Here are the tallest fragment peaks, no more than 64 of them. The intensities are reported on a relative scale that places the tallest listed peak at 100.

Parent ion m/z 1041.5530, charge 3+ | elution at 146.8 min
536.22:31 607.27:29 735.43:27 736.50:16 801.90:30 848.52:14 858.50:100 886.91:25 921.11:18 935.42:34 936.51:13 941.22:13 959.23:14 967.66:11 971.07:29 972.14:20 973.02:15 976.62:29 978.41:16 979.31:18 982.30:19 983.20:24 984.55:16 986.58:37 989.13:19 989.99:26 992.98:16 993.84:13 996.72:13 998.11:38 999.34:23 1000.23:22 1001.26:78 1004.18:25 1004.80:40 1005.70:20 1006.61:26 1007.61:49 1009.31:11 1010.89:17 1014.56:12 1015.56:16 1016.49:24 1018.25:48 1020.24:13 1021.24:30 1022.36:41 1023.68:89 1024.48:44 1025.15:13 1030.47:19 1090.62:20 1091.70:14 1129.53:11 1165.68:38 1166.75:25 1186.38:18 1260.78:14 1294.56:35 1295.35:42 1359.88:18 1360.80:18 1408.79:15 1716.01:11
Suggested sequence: (+229.16)-SC(+57.02)NC(+57.02)LLLK(+42.01)VNQIGSVTESLQAC(+57.02)K(+229.16)
Confidence: 99%
Next best: n/a
Share of listed intensity explained: 24%; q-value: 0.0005; Taxon: Homo sapiens; Precursor neutral mass: 3121.637 Da; Residues whose order the peaks leave open: S1-L7, K8-Q11, S14-V15, C22-K23
Annotation: y8 (1165.68); b21 2+ (1294.56); y6 (935.42); y2 (536.22); b11 2+ (801.90); y3 (607.27); y4 (735.43); b13 2+ (886.91); y8 isotope (1166.75); b7 (1090.62); b16 2+ (1030.47); b14-H2O 2+ (921.11); y4 isotope (736.50); y11 (1408.79); b7 isotope (1091.70); y5 (848.52); y6 isotope (936.51)

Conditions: organism=Homo sapiens. Digestion was done with trypsin. The instrument in this experiment was Orbitrap Fusion; ions were fragmented by CID. The fragment scans are low resolution (about ±0.5 m/z).